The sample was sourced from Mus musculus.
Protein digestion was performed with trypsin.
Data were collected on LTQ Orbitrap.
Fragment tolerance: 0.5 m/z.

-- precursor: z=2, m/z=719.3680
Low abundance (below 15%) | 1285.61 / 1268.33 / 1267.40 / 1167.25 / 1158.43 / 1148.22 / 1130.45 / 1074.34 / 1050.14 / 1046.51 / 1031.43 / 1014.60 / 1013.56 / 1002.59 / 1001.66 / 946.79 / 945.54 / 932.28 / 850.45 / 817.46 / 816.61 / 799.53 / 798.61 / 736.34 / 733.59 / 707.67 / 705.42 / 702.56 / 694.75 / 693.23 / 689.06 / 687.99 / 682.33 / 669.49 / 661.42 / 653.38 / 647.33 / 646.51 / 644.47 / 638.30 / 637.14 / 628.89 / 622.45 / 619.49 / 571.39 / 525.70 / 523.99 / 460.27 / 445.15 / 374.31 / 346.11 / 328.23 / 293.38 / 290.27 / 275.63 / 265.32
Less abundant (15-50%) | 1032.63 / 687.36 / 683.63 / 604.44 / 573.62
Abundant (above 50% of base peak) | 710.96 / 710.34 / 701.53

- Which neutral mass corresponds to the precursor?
  Mass (neutral) 1436.721 Da, computed as (m/z − 1.00728) × 2.

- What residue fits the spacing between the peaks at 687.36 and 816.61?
  The spacing comes out at 129.25. That corresponds to glutamate (E), residue mass 129.04.

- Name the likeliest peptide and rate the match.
  EYLSEEVQAVHK[Label:13C(6)] - 99%

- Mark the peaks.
  290.27 = y2; 460.27 = y4; 571.39 = y5-NH3; 573.62 = y10++; 604.44 = b5-H2O; 622.45 = b5; 669.49 = y6-H2O; 687.36 = y6; 710.34 = precursor-H2O++; 798.61 = y7-H2O; 816.61 = y7; 817.46 = y7 iso1; 850.45 = b7; 945.54 = y8; 1031.43 = b9-H2O; 1032.63 = y9; 1130.45 = b10-H2O; 1285.61 = b11

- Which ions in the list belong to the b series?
  b5, b7 and b11.